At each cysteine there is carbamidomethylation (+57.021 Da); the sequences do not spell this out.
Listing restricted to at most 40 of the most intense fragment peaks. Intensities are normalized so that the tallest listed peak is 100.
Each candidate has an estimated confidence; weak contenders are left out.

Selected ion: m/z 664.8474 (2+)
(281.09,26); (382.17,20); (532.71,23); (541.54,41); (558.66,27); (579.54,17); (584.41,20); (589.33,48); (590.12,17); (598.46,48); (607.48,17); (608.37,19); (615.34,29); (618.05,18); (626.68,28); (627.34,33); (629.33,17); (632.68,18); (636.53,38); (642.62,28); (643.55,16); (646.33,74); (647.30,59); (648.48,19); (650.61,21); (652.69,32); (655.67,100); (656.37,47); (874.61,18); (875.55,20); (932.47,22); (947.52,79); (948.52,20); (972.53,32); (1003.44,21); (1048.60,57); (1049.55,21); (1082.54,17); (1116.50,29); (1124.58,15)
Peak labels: 281.09 is y2, 382.17 is y3, 932.47 is y8, 1003.44 is y9, 1116.50 is y10, 608.37 is y11++, 947.52 is b9, 1048.60 is b10, 598.46 is b11++, 655.67 is prec-H2O++, 948.52 is b9 M+1, 1049.55 is b10 M+1
Likeliest peptide: IVIAGNHELTFD
Assignment confidence: confident, 99%
Next best: nothing close
Formula: C60H93N15O19
Backbone bonds with an ion: 7 of 11
Neutral mass: 1327.680 Da
Order not fixed by the main ion series: G5-L9

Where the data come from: The sample: run type: standard; material: synthetic tryptic peptide pool. The instrument in this experiment was Orbitrap Fusion ETD; ions were fragmented by CID. Fragment masses are of low resolution, good to about 0.5 m/z. No biological sample was used; the peptides were synthesised.